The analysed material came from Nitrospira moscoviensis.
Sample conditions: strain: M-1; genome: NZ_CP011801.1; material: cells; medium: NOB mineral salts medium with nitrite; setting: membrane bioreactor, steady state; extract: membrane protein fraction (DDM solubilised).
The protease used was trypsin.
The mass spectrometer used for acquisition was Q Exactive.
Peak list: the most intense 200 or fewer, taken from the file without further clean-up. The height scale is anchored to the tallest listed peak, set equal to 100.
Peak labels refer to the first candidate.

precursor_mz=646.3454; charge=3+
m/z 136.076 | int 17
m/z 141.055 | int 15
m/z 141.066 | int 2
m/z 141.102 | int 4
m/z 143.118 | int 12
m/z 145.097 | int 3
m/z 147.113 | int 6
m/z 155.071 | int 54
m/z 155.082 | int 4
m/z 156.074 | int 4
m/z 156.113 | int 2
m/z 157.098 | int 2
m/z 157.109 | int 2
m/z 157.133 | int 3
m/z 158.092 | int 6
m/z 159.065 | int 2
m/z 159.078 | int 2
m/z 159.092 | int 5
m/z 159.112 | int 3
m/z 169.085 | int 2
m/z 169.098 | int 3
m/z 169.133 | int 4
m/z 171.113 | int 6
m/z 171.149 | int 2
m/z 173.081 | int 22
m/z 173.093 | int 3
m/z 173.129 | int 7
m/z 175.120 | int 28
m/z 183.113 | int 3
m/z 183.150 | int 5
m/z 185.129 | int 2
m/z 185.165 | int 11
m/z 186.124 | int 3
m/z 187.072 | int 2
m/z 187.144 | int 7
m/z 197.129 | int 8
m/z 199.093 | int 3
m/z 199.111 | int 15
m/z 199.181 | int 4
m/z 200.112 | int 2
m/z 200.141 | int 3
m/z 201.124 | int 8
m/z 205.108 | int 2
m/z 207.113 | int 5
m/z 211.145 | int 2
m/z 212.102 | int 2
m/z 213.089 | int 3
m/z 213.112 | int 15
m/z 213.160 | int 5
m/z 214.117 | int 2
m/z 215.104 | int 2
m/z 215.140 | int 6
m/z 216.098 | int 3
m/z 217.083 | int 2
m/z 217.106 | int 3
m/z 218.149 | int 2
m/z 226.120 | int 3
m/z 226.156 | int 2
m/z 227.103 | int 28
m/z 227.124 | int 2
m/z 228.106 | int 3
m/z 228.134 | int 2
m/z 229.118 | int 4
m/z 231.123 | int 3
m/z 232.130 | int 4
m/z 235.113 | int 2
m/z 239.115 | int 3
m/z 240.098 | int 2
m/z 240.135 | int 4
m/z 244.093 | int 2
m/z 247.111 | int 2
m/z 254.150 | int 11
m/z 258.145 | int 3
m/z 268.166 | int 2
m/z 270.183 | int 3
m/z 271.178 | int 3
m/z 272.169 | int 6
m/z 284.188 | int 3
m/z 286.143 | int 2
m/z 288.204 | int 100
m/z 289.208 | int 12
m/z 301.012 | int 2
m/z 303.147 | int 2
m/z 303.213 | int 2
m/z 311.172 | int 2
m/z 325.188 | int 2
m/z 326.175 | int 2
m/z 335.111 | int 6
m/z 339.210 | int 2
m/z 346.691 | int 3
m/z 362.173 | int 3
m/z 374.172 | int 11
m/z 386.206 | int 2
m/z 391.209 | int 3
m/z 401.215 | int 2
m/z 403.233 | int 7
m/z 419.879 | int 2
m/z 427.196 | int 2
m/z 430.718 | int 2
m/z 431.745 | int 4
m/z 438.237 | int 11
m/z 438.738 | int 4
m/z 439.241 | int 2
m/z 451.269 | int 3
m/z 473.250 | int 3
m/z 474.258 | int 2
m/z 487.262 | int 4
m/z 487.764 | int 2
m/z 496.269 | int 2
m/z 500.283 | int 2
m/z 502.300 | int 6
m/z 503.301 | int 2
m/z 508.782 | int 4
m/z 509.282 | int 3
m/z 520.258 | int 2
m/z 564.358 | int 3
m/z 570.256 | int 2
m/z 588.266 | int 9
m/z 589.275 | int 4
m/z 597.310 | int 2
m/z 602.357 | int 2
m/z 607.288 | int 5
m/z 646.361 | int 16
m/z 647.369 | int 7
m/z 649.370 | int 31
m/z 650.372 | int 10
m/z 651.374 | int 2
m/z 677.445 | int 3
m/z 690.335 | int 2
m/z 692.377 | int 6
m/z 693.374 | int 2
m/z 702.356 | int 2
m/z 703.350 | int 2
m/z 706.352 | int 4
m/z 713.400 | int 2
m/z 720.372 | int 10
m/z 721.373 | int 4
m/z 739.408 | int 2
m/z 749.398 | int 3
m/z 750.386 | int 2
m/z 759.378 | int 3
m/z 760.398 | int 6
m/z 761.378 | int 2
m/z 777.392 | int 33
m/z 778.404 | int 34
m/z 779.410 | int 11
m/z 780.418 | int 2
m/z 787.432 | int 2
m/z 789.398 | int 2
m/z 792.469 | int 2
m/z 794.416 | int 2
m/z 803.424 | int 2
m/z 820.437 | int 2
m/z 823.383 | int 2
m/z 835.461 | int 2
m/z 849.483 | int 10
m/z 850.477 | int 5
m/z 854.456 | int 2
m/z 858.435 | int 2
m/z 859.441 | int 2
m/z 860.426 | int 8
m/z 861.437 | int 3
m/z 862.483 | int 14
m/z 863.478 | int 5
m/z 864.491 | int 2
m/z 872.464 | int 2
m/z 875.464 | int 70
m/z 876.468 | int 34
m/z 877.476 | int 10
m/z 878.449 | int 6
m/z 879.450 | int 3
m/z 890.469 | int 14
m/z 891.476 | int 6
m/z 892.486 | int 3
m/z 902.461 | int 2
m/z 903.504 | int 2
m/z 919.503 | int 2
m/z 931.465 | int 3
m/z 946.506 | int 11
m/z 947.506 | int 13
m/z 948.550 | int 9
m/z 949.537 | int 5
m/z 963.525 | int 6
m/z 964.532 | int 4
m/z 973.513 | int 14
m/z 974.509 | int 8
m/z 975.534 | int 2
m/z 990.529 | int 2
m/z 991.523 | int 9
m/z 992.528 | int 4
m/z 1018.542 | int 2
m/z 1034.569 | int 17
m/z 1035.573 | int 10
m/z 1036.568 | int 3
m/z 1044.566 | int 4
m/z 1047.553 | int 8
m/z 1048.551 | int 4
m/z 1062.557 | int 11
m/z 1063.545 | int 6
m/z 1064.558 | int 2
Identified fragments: 136.08 = imm Y, 141.10 = internal AP-CO, 143.12 = internal LG-CO, 145.10 = internal TA-CO, 155.08 = internal TA-H2O, 157.11 = y1-H2O, 158.09 = y1-NH3, 169.10 = internal AP, 171.11 = internal LG, 173.09 = internal TA, 173.13 = internal SL-CO, 175.12 = y1, 183.11 = internal SL-H2O, 187.14 = internal LT-CO, 197.13 = internal LT-H2O, 201.12 = internal SL, 207.11 = a2, 215.10 = internal VD, 215.14 = internal LT, 217.08 = internal ES, 227.10 = internal PE, 228.11 = internal PE isotope, 229.12 = internal DL, 240.14 = internal SLG-H2O, 258.15 = internal SLG, 271.18 = y2-NH3, 288.20 = y2, 289.21 = y2 isotope, 325.19 = y5²⁺, 362.17 = internal FVD, 374.17 = internal PEF, 386.21 = y3-NH3, 391.21 = b3, 403.23 = y3, 438.24 = y7²⁺, 438.74 = y7²⁺ isotope, 439.24 = y7²⁺ 2nd isotope, 487.26 = b9-H2O²⁺, 487.76 = b9-H2O²⁺ isotope, 496.27 = b9²⁺, 502.30 = y4, 503.30 = y4 isotope, 520.26 = b4, 588.27 = internal PEFVD, 607.29 = b5, 649.37 = y5, 650.37 = y5 isotope, 651.37 = y5 2nd isotope, 692.38 = a6, 693.37 = a6 isotope, 702.36 = b6-H2O, 703.35 = b6-NH3, 720.37 = b6, 721.37 = b6 isotope, 749.40 = a7, 759.38 = b7-H2O, 760.40 = y6-H2O, 761.38 = y6-NH3, 777.39 = b7, 778.40 = y6, 779.41 = y6 isotope, 780.42 = y6 2nd isotope, 858.44 = y7-NH3, 862.48 = a8, 872.46 = b8-H2O, 875.46 = y7, 876.47 = y7 isotope, 877.48 = y7 2nd isotope, 890.47 = b8, 891.48 = b8 isotope, 892.49 = b8 2nd isotope, 946.51 = y8, 947.51 = y8 isotope, 963.53 = a9, 964.53 = a9 isotope, 973.51 = b9-H2O, 974.51 = b9-H2O isotope, 991.52 = b9, 992.53 = b9 isotope, 1034.57 = a10, 1035.57 = a10 isotope, 1036.57 = a10 2nd isotope, 1044.57 = b10-H2O, 1047.55 = y9, 1048.55 = y9 isotope, 1062.56 = b10
Proposed sequence: AYRESLGLTAPEFVDLR (confidence 99%)
Modified residues: none; Formula: C87H137N23O27; Bond coverage: 14 of 16; From protein: Band 7 domain-containing protein (NITMOv2_1147, A0A0K2G9F0); Position in protein: 226-242; Protein's organism: Nitrospira moscoviensis; Measured neutral mass: 1936.014 Da